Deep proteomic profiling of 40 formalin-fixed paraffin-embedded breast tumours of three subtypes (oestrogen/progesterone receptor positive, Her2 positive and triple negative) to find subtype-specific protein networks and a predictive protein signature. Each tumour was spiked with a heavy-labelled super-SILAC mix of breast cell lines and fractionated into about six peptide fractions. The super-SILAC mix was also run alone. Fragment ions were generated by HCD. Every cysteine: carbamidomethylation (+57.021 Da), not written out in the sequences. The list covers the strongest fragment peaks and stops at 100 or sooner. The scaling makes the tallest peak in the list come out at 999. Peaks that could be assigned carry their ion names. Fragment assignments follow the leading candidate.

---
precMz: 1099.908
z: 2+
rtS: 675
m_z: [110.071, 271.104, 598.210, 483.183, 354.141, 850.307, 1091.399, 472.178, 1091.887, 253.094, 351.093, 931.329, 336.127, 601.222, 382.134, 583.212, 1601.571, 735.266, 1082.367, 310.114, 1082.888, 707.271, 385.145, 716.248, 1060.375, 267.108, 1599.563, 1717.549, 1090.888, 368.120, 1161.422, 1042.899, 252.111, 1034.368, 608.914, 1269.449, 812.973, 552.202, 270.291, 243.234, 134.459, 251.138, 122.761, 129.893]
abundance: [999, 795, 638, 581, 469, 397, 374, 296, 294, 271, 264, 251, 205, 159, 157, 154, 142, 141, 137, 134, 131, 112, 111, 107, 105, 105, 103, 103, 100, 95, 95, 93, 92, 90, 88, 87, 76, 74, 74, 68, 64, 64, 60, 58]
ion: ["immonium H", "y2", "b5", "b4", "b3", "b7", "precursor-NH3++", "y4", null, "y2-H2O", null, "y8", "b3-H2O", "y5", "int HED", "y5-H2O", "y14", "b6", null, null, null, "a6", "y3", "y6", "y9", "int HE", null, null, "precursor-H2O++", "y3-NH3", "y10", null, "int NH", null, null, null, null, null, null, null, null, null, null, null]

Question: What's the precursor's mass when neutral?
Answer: 2197.801 Da, the result of (m/z minus 1.00728) times 2.

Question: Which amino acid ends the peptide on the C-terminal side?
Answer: D, aspartate.

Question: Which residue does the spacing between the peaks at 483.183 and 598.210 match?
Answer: Delta = 115.027; match: aspartate (D) (residue mass 115.027).

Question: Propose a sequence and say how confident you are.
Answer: DTHEDHDTSTENTDESNHD
Certainty: very high, 99%

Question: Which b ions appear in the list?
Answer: b3, b4, b5, b6 and b7.

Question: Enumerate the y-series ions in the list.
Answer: y2, y3, y4, y5, y6, y8, y9, y10 and y14.

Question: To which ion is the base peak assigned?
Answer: m/z 110.071, ion immonium H, the immonium ion of histidine.

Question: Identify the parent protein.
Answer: Ran-specific GTPase-activating protein (RANBP1, P43487), residues 6 to 24.